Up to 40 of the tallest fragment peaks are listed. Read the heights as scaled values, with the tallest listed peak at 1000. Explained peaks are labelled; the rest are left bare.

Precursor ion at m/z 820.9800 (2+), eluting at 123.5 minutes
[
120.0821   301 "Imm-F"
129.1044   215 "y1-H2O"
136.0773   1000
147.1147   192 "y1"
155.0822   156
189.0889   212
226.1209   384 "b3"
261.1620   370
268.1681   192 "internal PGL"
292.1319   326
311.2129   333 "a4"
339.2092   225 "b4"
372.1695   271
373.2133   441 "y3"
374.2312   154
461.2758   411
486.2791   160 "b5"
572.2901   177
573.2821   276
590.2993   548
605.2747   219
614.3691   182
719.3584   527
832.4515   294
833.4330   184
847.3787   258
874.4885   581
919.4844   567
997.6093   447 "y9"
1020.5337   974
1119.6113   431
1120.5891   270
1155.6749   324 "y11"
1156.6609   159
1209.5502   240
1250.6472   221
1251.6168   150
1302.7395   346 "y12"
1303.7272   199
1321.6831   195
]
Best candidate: APGLFGTPLLTSLPEK (fairly confident, 90%)
Mods: none
Chemical formula: C77H125N17O22
Calculated monoisotopic mass: 1639.9185 Da
Bond coverage: 6 of 15
Taxon: Homo sapiens
Observed mass: 1639.945 Da
Order taken from the database: A1-G3, G6-T7, P8-L13, P14-E15

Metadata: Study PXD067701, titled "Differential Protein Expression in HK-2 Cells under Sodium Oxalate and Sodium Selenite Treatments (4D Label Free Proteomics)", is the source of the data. Organism(s): Homo sapiens. The sample: strain: HK-2; material: cells; treatment: sodium oxalate. Digested with trypsin. Instrument used: Q Exactive. Fragmentation used: HCD.